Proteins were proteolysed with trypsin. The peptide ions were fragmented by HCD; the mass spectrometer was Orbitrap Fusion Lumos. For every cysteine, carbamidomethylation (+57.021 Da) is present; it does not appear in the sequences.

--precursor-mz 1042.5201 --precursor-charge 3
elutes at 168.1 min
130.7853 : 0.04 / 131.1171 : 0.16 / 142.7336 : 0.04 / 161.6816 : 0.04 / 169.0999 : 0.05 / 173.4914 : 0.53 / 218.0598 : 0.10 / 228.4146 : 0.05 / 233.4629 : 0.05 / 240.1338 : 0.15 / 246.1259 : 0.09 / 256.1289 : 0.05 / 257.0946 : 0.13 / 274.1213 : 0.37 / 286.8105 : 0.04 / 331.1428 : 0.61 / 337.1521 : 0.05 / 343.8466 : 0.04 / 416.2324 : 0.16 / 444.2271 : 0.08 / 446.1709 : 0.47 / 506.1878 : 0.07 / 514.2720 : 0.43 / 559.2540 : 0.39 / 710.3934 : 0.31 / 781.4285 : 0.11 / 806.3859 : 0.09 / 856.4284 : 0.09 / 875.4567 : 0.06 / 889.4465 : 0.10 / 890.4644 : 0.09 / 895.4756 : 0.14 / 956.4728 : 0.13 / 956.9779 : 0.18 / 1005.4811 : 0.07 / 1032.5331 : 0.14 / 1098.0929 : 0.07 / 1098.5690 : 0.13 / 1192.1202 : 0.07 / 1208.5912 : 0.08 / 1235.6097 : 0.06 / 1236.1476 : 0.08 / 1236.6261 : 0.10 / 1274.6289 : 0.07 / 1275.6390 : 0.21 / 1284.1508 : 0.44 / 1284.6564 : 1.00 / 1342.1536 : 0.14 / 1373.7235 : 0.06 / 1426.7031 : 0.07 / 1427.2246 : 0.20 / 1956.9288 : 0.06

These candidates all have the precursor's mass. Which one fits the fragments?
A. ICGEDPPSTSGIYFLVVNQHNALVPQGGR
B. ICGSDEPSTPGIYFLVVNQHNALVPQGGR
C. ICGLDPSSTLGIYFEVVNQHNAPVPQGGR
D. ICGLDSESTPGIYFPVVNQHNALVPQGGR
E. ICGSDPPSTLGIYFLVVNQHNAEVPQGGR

Option C.

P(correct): 99%
Peak identities:
mz,ion
218.06,CG internal
246.13,a2
274.12,b2
331.14,b3
416.23,a4
444.23,b4
446.17,CGLD internal
514.27,y5
559.25,b5
710.39,y7
781.43,y8
895.48,y9
956.47,y17(2+)
956.98,y17(2+)+i
1032.53,y10
1192.12,y22(2+)
1208.59,b22(2+)
1235.61,y23(2+)
1274.63,y12
1275.64,y24-NH3(2+)
1284.15,y24(2+)
1284.66,y24(2+)+i
1426.70,y27(2+)